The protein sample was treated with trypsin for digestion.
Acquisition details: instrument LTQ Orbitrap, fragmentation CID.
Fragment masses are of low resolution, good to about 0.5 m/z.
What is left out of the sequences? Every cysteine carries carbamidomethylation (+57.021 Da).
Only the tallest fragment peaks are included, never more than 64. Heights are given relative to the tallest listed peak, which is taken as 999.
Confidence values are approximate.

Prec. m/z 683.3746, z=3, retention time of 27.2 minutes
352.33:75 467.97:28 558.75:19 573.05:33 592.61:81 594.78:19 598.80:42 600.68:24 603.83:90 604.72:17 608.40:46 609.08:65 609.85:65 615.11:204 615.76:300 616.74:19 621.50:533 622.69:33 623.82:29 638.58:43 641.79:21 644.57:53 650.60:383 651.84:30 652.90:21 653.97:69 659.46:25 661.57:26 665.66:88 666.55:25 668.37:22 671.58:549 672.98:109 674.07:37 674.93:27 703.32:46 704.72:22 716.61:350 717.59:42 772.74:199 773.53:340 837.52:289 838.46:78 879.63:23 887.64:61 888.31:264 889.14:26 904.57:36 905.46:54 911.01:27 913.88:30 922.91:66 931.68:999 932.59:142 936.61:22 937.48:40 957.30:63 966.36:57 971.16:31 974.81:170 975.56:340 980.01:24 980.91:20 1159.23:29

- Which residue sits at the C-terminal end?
  R, that is, arginine.

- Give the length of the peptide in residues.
  19 residues in total.

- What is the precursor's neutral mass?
  2047.102 Da. Working: subtract the proton mass 1.00728 from the m/z, then multiply by 3.

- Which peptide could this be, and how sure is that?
  1. VSSTELSEAVKVDSATIRR [99%]

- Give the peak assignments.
  703.32 = y6, 573.05 = y10 2+, 608.40 = y11 2+, 672.98 = y12 2+, 716.61 = y13 2+, 772.74 = y14 2+, 837.52 = y15 2+, 888.31 = y16 2+, 592.61 = y16 3+, 931.68 = y17 2+, 621.50 = y17 3+, 974.81 = y18 2+, 650.60 = y18 3+, 904.57 = b9, 615.76 = b12 2+, 937.48 = b18 2+